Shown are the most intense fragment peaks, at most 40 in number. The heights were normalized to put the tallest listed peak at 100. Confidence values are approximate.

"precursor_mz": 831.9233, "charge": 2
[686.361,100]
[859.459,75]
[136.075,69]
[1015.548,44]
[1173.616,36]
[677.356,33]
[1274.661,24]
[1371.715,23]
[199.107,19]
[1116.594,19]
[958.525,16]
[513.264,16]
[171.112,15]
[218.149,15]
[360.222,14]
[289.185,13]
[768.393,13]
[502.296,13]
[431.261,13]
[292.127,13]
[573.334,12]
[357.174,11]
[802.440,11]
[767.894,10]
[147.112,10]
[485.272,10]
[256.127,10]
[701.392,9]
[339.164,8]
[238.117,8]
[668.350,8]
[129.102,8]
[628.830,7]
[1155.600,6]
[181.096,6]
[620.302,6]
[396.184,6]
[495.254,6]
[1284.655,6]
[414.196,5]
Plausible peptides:
1) AGYPTGTGVGTQAAAAAAK | 0.99
Molecular formula: C71H115N21O25
Monoisotopic mass: 1661.8373 Da
Intensity explained: 95%
Bond coverage: 17 of 18
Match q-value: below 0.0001
Neutral mass: 1661.832 Da
Order taken from the database: A1-G2
Labelled peaks: y1-18 at 129.102, immonium Y at 136.075, y1 at 147.112, PT-28 internal at 171.112, PT-18 internal at 181.096, PT internal at 199.107, y2 at 218.149, PTG-18 internal at 238.117, PTG internal at 256.127, y3 at 289.185, b3 at 292.127, PTGT internal at 357.174, y4 at 360.222, PTGTG internal at 414.196, y5 at 431.261, y6-17 at 485.272, y6 at 502.296, PTGTGV internal at 513.264, y7 at 573.334, y15-18^2+ at 628.830, y16-18^2+ at 677.356, y16^2+ at 686.361, y8 at 701.392, y17^2+ at 767.894, y17^2+ iso1 at 768.393, y9 at 802.440, y10 at 859.459, y11 at 958.525, y12 at 1015.548, y13 at 1116.594, y14-18 at 1155.600, y14 at 1173.616, y15 at 1274.661, y16 at 1371.715

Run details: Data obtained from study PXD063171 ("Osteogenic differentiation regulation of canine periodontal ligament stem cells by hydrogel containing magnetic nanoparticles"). The sample comes from Canis lupus lupus. Proteins were subjected to digestion with trypsin. Instrument used: Q Exactive.